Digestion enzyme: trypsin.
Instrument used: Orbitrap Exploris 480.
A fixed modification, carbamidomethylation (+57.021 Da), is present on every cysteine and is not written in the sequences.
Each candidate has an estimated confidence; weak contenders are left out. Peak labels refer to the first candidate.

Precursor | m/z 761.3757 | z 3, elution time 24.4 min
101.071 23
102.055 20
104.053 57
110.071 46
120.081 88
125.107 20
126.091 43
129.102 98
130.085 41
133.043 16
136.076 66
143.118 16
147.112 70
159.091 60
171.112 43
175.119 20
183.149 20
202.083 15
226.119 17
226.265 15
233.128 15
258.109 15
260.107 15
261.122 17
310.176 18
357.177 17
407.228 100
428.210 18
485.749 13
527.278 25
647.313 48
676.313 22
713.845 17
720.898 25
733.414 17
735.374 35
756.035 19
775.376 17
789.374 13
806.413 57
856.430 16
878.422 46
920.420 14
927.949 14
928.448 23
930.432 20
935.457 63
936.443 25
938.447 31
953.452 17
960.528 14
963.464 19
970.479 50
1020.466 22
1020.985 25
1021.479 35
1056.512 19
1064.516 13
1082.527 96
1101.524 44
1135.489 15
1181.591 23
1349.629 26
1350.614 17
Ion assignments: y_1 +K = 147.112 | y_2 +Y = 310.176 | y_3 +P = 407.228 | y_6 +GRD = 735.374 | y_7 +A = 806.413 | y_8 +E = 935.457 | y_9 +F = 1082.527 | y_10 +V = 1181.591 | y_13^2 +GGM = 713.845 | y_16^2 +TLD = 878.422 | y_17^2 +V = 927.949 | y_18^2 +A = 963.464 | y_19^2 +D = 1020.985 | y_20^2 +A = 1056.512 | b_1 +[Acetyl]-K = 171.112 | b_3 +AD = 357.177 | b_4 +A = 428.210 | b_5 +V = 527.278 | b_8 +TLD = 856.430 | b_10 +GG = 970.479 | b_10^2 = 485.749 | b_11 +M = 1101.524 | b_18^2 = 938.447 | y_1-H2O = 129.102 | y_1-NH3 = 130.085 | y_7-NH3 = 789.374 | y_9-H2O = 1064.516 | y_12-H2O^2 = 676.313 | b_10-NH3 = 953.452 | a_1 = 143.118 | internal PY-CO = 233.128 | internal ADA = 258.109 | internal PY = 261.122 | immonium E = 102.055 | immonium M = 104.053 | immonium F = 120.081 | immonium Y = 136.076 | y_17^2+i = 928.448 | y_19^2+i = 1021.479
Plausible peptides:
1) [Acetyl]-KADAVTLDGGMVFEAGRDPYK (highly likely, 90%)
Modified residues: acetylation on the N-terminus; Molecular formula: C100H156N26O33S; Calculated monoisotopic mass: 2281.1049 Da; Matched intensity: 71%; Cleavages seen: 15 of 20; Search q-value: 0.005; Residues whose order the peaks leave open: T6-D8, G16-D18